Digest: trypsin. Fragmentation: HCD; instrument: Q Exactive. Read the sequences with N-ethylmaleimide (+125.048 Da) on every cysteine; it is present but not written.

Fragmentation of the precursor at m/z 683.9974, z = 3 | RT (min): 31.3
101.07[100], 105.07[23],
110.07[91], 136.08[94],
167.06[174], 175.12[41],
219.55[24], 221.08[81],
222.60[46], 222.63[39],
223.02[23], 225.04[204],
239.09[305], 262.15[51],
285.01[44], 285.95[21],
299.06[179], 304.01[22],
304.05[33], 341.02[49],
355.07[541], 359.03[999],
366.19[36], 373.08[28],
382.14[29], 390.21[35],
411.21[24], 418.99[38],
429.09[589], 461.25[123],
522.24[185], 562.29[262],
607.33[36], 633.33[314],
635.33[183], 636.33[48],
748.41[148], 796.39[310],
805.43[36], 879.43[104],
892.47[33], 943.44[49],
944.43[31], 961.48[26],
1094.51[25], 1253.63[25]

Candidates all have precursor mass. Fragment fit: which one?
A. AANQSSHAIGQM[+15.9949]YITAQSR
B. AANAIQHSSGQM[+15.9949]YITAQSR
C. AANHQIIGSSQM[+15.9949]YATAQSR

Option C, AANHQIIGSSQM[+15.9949]YATAQSR.

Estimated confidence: 0.99
Assignments: imm. Q = 101.07, imm. H = 110.07, imm. Y = 136.08, y1 = 175.12, y2 = 262.15, internal-M[+15.9949]YA = 382.14, y3 = 390.21, y4 = 461.25, b5 = 522.24, y5 = 562.29, a6 = 607.33, y6 = 633.33, b6 = 635.33, b7 = 748.41, y7 = 796.39, b8 = 805.43, y8-CH4SO = 879.43, b9 = 892.47, y8 = 943.44, b10-H2O = 961.48, y10-CH4SO = 1094.51